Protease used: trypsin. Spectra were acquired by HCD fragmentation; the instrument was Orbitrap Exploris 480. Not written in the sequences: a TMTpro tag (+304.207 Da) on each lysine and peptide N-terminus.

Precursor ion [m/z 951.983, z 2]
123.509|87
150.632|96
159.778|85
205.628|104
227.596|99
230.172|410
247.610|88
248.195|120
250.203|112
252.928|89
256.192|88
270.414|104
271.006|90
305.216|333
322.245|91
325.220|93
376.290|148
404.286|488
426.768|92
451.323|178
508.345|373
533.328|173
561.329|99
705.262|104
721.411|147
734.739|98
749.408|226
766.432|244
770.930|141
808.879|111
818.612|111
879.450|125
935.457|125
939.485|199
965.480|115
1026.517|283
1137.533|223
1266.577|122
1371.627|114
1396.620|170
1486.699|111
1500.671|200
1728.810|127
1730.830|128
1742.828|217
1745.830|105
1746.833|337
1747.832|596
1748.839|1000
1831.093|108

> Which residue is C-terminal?
Lysine, i.e. K.

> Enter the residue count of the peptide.
Residue count: 12.

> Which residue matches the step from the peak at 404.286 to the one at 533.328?
A gap of 129.042 fits glutamate (E), residue mass 129.043.

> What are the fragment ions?
451.32 (y1) | 508.35 (y2) | 766.43 (y4) | 404.29 (b1) | 533.33 (b2) | 749.41 (b4) | 965.48 (b6) | 1137.53 (b8) | 1266.58 (b9) | 376.29 (a1) | 721.41 (a4) | 305.22 (tag ion)

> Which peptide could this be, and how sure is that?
{"VESEESGDEEGK": "very strong, 99%"}

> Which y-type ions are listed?
y1, y2 and y4.

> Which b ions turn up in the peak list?
b1, b2, b4, b6, b8 and b9.

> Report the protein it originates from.
Protein phosphatase 1 regulatory subunit 7 (Ppp1r7, Q3UM45), residues 22 to 33.